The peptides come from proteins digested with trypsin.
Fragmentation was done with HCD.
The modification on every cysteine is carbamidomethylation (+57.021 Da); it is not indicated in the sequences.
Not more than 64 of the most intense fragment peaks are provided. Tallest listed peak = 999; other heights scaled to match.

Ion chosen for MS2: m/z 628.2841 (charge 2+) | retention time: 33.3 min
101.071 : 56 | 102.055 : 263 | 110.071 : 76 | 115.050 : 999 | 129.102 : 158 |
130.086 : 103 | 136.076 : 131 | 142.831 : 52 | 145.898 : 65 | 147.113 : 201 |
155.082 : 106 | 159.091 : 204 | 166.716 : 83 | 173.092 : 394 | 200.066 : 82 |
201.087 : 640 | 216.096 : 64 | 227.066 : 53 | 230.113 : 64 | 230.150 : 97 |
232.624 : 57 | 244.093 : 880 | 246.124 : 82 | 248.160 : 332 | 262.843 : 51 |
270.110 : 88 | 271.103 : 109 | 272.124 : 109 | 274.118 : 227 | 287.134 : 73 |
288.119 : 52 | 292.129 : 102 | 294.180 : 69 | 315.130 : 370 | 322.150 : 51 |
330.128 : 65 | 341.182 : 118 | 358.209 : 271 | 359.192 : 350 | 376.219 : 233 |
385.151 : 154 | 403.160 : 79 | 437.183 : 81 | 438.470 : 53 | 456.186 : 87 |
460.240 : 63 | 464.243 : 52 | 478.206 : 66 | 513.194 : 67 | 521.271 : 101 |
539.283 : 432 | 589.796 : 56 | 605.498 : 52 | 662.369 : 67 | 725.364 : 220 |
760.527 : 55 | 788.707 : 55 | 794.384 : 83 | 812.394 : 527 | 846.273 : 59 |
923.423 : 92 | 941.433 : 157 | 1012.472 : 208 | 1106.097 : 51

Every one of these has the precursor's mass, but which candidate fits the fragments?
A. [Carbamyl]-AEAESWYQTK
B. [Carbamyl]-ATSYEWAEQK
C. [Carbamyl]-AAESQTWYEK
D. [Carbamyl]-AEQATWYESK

A fits best.

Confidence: near certain, 99%
Ions assigned: 101.071 imm. Q, 102.055 imm. E, 115.050 b1, 129.102 y1-H2O, 130.086 y1-NH3, 136.076 imm. Y, 147.113 y1, 159.091 imm. W, 173.092 EA-CO internal, 201.087 EA internal, 216.096 a2, 230.113 QT internal, 230.150 y2-H2O, 244.093 b2, 246.124 SW-CO internal, 248.160 y2, 270.110 AES-H2O internal, 274.118 SW internal, 287.134 a3, 288.119 AES internal, 292.129 YQ internal, 315.130 b3, 330.128 EAE internal, 358.209 y3-H2O, 359.192 y3-NH3, 376.219 y3, 385.151 ESW-H2O internal, 403.160 ESW internal, 437.183 SWY internal, 478.206 WYQ internal, 513.194 b5-H2O, 521.271 y4-H2O, 539.283 y4, 725.364 y5, 794.384 y6-H2O, 812.394 y6, 923.423 y7-H2O, 941.433 y7, 1012.472 y8